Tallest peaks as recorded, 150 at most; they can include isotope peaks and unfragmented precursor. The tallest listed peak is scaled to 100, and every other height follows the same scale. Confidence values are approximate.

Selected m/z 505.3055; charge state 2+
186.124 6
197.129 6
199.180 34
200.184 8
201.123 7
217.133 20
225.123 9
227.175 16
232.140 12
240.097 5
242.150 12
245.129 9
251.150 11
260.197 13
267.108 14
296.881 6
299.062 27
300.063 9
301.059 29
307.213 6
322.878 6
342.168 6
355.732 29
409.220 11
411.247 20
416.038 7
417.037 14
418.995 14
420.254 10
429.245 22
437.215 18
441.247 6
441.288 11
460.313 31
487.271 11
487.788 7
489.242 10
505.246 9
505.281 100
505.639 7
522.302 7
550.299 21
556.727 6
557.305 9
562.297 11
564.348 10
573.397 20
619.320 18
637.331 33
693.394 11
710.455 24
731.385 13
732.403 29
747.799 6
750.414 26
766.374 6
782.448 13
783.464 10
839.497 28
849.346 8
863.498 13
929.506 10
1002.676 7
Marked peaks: int(LL-CO) (199.180), b6 (637.331), y4 (460.313), y6^2+ (355.732), b7-H2O (732.403), y7 (839.497), b7 (750.414), y6 (710.455), b5 (550.299), y5 (573.397), y7-H2O^2+ (411.247), b6-H2O (619.320), b4 (437.215), int(LL) (227.175), int(EH) (267.108), y2 (260.197), b8 (863.498), a4 (409.220), int(HL) (251.150), y7^2+ (420.254), int(LL-CO) M+1 (200.184), int(LS) (201.123), a5 (522.302)
Call: GLEHLSLLK - 99%
PTMs: none | Formula: C46H80N12O13 | Calculated monoisotopic mass: 1008.5968 Da | Protein match: Adenylylsulfate reductase, alpha subunit (apsA, Q8KE27) | Organism: Chlorobaculum tepidum | Order taken from the database: G1-L2

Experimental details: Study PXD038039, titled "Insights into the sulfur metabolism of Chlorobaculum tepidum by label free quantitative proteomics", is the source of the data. Species: Chlorobaculum tepidum TLS. Experimental condition: material: whole cell lysate; time: 40 hours post incubation. The proteins underwent trypsin digestion. The fragmentation method was HCD.